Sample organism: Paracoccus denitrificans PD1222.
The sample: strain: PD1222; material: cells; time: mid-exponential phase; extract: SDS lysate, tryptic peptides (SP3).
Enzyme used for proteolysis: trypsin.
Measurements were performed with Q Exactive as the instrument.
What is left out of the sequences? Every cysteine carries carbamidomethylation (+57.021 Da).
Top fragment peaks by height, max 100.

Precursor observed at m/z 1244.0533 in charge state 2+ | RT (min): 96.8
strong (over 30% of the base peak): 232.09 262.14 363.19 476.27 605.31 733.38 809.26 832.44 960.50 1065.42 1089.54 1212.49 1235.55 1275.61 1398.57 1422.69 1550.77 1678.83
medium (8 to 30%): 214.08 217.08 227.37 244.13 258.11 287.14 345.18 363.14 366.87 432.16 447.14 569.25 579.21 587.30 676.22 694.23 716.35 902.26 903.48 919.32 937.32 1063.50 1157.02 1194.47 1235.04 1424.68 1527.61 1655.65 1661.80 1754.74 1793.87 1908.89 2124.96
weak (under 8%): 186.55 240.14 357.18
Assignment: SSGMSEDDQKFWEGAVQELTDK
Reliability: 0.99
Modified residues: none
Chemical formula: C105H159N27O41S
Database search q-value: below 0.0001
Protein's organism: Paracoccus denitrificans
Precursor neutral mass: 2486.092 Da
Order not shown by the fragments: S5-E6, D21-K22
Assignments: 214.08 -> b3-H2O; 217.08 -> internal-SE; 232.09 -> b3; 244.13 -> y2-H2O; 258.11 -> internal-QE; 262.14 -> y2; 345.18 -> y3-H2O; 357.18 -> internal-VQE; 363.14 -> b4; 363.19 -> y3; 432.16 -> b5-H2O; 447.14 -> internal-SEDD; 476.27 -> y4; 579.21 -> b6; 587.30 -> y5-H2O; 605.31 -> y5; 676.22 -> b7-H2O; 694.23 -> b7; 716.35 -> y6-NH3; 733.38 -> y6; 809.26 -> b8; 832.44 -> y7; 903.48 -> y8; 919.32 -> b9-H2O; 937.32 -> b9; 960.50 -> y9; 1065.42 -> b10; 1089.54 -> y10; 1157.02 -> y20++; 1194.47 -> b11-H2O; 1212.49 -> b11; 1235.04 -> precursor-H2O++; 1235.55 -> precursor-NH3++; 1275.61 -> y11; 1398.57 -> b12; 1422.69 -> y12; 1527.61 -> b13; 1550.77 -> y13; 1655.65 -> b15; 1661.80 -> y14-NH3; 1678.83 -> y14; 1754.74 -> b16; 1793.87 -> y15; 1908.89 -> y16; 2124.96 -> b19